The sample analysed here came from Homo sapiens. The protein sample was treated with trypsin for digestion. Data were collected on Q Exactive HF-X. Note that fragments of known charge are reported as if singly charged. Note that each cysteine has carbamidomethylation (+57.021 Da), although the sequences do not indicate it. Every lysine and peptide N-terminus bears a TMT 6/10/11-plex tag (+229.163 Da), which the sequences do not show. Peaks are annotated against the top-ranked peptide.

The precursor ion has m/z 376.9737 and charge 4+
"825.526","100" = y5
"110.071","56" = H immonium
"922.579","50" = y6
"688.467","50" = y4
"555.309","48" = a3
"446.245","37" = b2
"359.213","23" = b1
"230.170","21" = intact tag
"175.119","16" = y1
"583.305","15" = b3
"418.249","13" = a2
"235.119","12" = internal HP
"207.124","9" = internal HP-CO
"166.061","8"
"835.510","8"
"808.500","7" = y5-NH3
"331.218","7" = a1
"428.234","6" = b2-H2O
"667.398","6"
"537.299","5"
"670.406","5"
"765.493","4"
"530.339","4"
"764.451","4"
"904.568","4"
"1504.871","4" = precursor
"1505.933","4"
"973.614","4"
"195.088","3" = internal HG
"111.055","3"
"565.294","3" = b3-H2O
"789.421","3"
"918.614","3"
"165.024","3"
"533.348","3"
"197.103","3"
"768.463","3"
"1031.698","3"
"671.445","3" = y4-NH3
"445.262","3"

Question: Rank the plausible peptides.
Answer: ESHPHGVKR
Certainty: very strong, 99%
Lower-ranked matches: nothing close